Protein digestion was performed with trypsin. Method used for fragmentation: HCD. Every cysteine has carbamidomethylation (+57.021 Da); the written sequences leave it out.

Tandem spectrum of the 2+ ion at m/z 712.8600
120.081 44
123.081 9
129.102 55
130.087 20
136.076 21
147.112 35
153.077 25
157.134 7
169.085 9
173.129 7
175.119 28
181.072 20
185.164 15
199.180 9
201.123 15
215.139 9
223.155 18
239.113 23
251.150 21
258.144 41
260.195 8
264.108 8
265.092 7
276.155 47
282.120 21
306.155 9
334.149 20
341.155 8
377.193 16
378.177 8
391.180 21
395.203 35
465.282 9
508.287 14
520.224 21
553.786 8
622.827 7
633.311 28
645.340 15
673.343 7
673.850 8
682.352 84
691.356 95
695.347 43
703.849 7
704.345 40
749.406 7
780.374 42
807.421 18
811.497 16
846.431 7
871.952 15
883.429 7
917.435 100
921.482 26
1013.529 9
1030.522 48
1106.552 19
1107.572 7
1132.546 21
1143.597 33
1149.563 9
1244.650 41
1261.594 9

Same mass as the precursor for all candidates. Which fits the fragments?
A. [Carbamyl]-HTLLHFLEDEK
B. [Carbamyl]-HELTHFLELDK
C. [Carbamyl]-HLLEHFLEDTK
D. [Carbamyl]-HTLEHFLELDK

Select A ([Carbamyl]-HTLLHFLEDEK). Matched b and y ions: 17 for A, 4 for B, 5 for C and 8 for D.

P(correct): 99%
Fragment annotation: y7 (917.435) | y1-H2O (129.102) | y8 (1030.522) | y2 (276.155) | F immonium (120.081) | y6 (780.374) | y2-H2O (258.144) | y10 (1244.650) | precursor-NH3^2 (704.345) | b3 (395.203) | y1 (147.112) | y9 (1143.597) | y5 (633.311) | a1 (153.077) | y3 (391.180) | y4 (520.224) | int. LH (251.150) | b2 (282.120) | b1 (181.072) | y1-NH3 (130.087) | int. LH-CO (223.155) | b3-H2O (377.193) | b5 (645.340) | b4 (508.287) | int. TL (215.139) | b9 (1149.563) | int. TLLH (465.282) | b2-H2O (264.108) | y10^2 (622.827) | precursor-H2O^2 (703.849)